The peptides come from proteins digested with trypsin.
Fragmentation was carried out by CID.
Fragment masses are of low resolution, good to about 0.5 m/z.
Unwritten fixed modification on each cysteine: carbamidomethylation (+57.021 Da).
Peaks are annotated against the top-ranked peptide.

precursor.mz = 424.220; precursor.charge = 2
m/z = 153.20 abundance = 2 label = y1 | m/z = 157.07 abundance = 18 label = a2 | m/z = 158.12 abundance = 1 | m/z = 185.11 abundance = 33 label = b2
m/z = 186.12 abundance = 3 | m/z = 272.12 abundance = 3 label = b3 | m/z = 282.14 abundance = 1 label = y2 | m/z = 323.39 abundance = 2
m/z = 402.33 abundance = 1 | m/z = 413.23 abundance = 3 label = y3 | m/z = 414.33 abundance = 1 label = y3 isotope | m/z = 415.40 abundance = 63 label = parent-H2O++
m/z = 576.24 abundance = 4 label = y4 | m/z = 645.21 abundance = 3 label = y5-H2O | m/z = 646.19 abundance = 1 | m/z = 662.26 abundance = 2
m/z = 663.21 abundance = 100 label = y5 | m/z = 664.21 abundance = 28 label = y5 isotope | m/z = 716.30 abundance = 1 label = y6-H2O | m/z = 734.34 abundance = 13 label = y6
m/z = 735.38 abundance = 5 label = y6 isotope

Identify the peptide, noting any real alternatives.
LASYMEK[+6.0201] (confidence 0.99)

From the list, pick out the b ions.
b2 and b3.

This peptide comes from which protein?
Keratin, type I cytoskeletal 9 (Krt9, Q6RHW0), residues 142 to 148; number of other genes with the same peptide: 4.